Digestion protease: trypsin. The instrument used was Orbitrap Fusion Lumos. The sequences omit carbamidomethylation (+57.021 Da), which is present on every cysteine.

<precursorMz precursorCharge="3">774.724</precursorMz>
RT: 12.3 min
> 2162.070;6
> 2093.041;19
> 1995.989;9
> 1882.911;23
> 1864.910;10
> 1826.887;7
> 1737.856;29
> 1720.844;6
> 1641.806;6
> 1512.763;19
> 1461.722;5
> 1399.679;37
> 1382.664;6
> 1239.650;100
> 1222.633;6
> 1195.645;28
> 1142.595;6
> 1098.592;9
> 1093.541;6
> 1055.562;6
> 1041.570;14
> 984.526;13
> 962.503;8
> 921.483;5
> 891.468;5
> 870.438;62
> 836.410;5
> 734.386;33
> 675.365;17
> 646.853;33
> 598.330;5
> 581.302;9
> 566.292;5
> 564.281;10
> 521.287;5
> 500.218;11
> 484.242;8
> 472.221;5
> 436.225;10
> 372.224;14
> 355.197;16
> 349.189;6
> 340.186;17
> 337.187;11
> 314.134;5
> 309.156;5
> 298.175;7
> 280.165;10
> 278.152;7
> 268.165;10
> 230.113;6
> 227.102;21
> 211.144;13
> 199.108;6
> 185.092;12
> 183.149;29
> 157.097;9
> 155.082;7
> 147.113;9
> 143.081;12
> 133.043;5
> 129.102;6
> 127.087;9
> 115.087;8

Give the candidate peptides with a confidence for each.
AASPLGSPELCPSALHGLSQAMK
Assignment confidence: almost certain, 99%

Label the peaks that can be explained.
147.113  y1
278.152  y2
349.189  y3
564.281  y5
734.386  y7
436.225  y8^2
984.526  y9
1055.562  y10
1142.595  y11
1239.650  y12
1399.679  y13
1512.763  y14
1641.806  y15
1882.911  y18
1995.989  y19
2093.041  y20
143.081  b2
230.113  b3
129.102  y1-18
1222.633  y12-17
1382.664  y13-17
1720.844  y16-18
1864.910  y18-18
2162.070  y21-18
309.156  b4-18
566.292  b7-18
115.087  a2
157.097  int SP-28
183.149  int PL-28
185.092  int SP
199.108  int PE-28
211.144  int PL
227.102  int PE
268.165  int PLG
280.165  int SPL-18
298.175  int SPL
314.134  int SPE
340.186  int PEL
355.197  int SPLG
500.218  int PELC
133.043  imm C(cam)

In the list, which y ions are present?
y1, y2, y3, y5, y7, y8, y9, y10, y11, y12, y13, y14, y15, y18, y19 and y20.

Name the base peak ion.
m/z 1239.650, ion y12, the last 12 residues (PSALHGLSQAMK), charge 1+.

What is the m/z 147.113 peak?
m/z 147.113: y1, the last residue (K), charge 1+.

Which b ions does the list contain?
b2 and b3.